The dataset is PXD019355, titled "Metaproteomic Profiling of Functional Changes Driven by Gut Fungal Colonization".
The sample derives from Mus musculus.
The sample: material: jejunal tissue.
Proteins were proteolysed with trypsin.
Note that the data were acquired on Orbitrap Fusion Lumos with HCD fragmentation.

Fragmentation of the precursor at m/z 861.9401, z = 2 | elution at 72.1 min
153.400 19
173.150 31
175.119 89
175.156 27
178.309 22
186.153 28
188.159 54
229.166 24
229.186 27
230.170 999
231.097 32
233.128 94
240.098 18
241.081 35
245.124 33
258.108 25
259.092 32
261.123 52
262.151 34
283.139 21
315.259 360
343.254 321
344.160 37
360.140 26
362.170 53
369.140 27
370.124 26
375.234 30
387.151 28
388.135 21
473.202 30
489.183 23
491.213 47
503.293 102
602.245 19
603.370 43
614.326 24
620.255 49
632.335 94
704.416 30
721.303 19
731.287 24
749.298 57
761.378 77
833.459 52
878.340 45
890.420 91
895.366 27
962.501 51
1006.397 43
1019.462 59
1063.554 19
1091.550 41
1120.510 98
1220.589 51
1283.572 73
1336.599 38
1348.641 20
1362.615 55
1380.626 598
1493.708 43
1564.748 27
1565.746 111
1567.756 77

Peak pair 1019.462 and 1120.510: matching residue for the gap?
Delta = 101.048; match: threonine (T) (residue mass 101.048).

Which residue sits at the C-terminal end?
R (arginine).

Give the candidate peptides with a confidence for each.
[TMT6plex]-LPYTEEEEQLSR
Confidence in the match: near certain, 99%

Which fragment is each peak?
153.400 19 ?
173.150 31 ?
175.119 89 y1
175.156 27 ?
178.309 22 ?
186.153 28 ?
188.159 54 ?
229.166 24 ?
229.186 27 ?
230.170 999 whole tag
231.097 32 internal-TE
233.128 94 internal-PY-CO
240.098 18 internal-EQ-H2O
241.081 35 internal-EE-H2O
245.124 33 y2-NH3
258.108 25 internal-EQ
259.092 32 internal-EE
261.123 52 internal-PY
262.151 34 y2
283.139 21 ?
315.259 360 a1
343.254 321 b1
344.160 37 internal-PYT-H2O
360.140 26 internal-TEE
362.170 53 internal-PYT
369.140 27 internal-EEQ-H2O
370.124 26 internal-EEE-H2O
375.234 30 y3
387.151 28 internal-EEQ
388.135 21 internal-EEE
473.202 30 ?
489.183 23 internal-TEEE
491.213 47 internal-PYTE
503.293 102 y4
602.245 19 ?
603.370 43 b3
614.326 24 y5-H2O
620.255 49 internal-PYTEE
632.335 94 y5
704.416 30 b4
721.303 19 ?
731.287 24 ?
749.298 57 internal-PYTEEE
761.378 77 y6
833.459 52 b5
878.340 45 ?
890.420 91 y7
895.366 27 ?
962.501 51 b6
1006.397 43 ?
1019.462 59 y8
1063.554 19 a7
1091.550 41 b7
1120.510 98 y9
1220.589 51 b8
1283.572 73 y10
1336.599 38 ?
1348.641 20 b9
1362.615 55 y11-H2O
1380.626 598 y11
1493.708 43 ?
1564.748 27 ?
1565.746 111 ?
1567.756 77 ?

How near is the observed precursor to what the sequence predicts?
We calculate m/z 861.9410, so the error is -1.1 ppm.

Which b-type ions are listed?
b1, b3, b4, b5, b6, b7, b8 and b9.

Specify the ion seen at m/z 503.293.
At m/z 503.293: y4, corresponding to the last 4 residues (QLSR), charge 1+.

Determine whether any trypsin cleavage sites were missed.
Missed sites: 0.